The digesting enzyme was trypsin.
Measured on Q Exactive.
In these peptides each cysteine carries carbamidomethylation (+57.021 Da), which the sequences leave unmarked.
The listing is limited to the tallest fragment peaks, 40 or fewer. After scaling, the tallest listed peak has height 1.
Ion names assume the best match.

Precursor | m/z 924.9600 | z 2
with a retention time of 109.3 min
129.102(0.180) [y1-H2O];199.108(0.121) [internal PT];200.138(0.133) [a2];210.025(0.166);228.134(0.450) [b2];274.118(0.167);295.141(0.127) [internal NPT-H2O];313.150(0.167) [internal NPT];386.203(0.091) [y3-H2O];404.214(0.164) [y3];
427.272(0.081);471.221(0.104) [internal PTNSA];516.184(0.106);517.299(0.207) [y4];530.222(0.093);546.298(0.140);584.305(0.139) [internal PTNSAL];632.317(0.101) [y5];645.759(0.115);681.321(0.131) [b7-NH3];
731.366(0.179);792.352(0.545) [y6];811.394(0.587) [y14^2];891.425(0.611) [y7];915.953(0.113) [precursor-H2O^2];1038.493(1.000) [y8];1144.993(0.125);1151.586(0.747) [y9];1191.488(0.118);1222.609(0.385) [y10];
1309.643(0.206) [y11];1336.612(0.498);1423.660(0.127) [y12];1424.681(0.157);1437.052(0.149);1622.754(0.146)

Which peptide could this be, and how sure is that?
INPTNSALFVCDLQEK (confident)

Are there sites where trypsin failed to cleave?
Missed sites: 0.

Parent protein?
Isochorismatase domain-containing protein 1 (marb-1, Q20062), residues 10 to 25.

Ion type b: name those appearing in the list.
b2.